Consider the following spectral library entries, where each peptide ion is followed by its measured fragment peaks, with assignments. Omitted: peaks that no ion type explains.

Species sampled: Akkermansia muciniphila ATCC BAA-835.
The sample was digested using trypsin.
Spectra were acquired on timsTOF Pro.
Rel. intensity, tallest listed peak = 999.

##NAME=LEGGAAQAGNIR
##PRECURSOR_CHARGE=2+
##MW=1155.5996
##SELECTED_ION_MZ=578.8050
#m/z;I(rel);label
215.139;74;a2
243.134;136;b2
288.205;22;y2
300.153;48;b3
315.130;41;int(EGGA)
356.693;12;y7-NH3²⁺
357.171;33;b4
410.201;13;b5-H2O
428.215;74;b5
449.232;16;y10-NH3²⁺
459.267;210;y4
471.255;50;a6
499.252;97;b6
530.301;442;y5
599.310;22;a7
609.297;13;b7-H2O
627.306;73;b7
641.335;83;y6-NH3
658.360;525;y6
680.340;16;b8-H2O
698.346;62;b8
712.372;37;y7-NH3
729.398;608;y7
800.433;182;y8
840.428;37;y9-NH3
857.455;198;y9
897.445;26;y10-NH3
914.477;999;y10
1025.507;57;y11-H2O
1043.516;334;y11
1156.603;839;precursor
Match probability: 0.99

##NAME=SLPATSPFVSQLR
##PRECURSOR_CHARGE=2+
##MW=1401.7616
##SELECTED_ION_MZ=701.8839
#m/z;I(rel);label
288.201;10;y2
416.260;12;y3
452.245;11;b5-H2O
462.231;10;int(FVSQ)
503.290;48;y4
539.275;27;b6-H2O
557.295;11;b6
593.328;39;y11-NH3²⁺
602.362;27;y5
636.325;11;b7-H2O
749.433;19;y6
846.483;171;y7
933.511;92;y8
1034.566;61;y9
1105.588;15;y10
1202.649;999;y11
Match probability: 0.99

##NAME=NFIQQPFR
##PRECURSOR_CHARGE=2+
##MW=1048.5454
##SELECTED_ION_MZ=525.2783
#m/z;I(rel);label
234.126;127;a2
262.118;70;b2
375.198;63;b3
402.214;101;y3-NH3
419.242;302;y3
530.266;102;y4-NH3
547.300;476;y4
658.327;150;y5-NH3
675.355;925;y5
771.407;47;y6-NH3
788.437;999;y6
Match probability: 0.98

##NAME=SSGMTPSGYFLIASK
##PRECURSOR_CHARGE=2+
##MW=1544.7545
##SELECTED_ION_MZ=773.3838
#m/z;I(rel);label
214.084;37;b3-H2O
232.091;78;b3
290.117;51;int(GMT)
305.177;52;y3
335.137;67;a4
363.135;140;b4
418.264;68;y4
436.186;36;a5
446.167;315;b5-H2O
464.181;592;b5
531.349;80;y5
541.796;152;y10²⁺
543.222;48;b6-H2O
592.322;297;y11²⁺
665.327;118;int(PSGYFL)
678.415;68;y6
841.476;69;y7
1082.585;925;y10
1183.638;86;y11
1353.686;132;y13-H2O
1545.757;999;precursor
Match probability: 0.99

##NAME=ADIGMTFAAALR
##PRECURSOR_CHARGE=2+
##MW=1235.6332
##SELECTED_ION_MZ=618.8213
#m/z;I(rel);label
300.155;69;b3
357.173;148;b4
359.235;59;y3
375.223;55;y7²⁺
430.281;85;y4
501.312;427;y5
525.790;92;y10²⁺
571.246;65;b6-H2O
574.293;80;y11-H2O²⁺
589.259;38;b6
648.377;683;y6
718.329;41;b7-H2O
749.427;999;y7
880.472;376;y8
937.490;772;y9
1032.560;109;y10-H2O
Match probability: 0.99